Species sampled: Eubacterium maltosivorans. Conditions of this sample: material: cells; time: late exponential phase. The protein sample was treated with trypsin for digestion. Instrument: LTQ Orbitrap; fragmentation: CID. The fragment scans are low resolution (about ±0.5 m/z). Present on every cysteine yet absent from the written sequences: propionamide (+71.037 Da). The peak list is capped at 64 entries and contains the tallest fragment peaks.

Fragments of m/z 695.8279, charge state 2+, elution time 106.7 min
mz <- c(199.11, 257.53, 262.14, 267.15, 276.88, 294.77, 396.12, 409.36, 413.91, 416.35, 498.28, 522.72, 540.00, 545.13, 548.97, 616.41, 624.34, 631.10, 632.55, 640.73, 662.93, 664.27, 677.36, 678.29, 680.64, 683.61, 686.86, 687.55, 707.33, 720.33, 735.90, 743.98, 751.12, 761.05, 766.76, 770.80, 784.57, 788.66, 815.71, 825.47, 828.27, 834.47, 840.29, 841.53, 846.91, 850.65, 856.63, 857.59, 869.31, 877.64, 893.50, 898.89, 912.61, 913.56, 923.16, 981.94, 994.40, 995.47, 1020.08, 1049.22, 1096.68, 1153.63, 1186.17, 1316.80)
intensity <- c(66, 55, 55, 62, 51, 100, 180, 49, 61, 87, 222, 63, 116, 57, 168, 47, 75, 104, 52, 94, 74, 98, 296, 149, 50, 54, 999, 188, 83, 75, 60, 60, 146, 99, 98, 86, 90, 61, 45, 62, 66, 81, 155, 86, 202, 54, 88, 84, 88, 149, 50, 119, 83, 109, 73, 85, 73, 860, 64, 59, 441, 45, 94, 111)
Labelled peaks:
mz,ion
409.36,y3
784.57,y6
995.47,y9
498.28,y9++
1096.68,y10
548.97,y10++
396.12,b3
720.33,b7
540.00,y10-H2O++
267.15,a2
686.86,precursor-H2O++
Interpretation: YMTPGGIFDAYR
P(correct): 0.99
Formula: C64H91N15O18S | Calculated monoisotopic mass: 1389.6387 Da | Mass error: +1.8 ppm | Matched intensity: 41% | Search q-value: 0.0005 | Protein match: Electron transfer flavoprotein small subunit (CPZ25_015215, A0A4P9CAI9) | Species: Eubacterium maltosivorans | Precursor neutral mass: 1389.641 Da | Order taken from the database: Y1-M2, P4-G6, F8-D9, A10-R12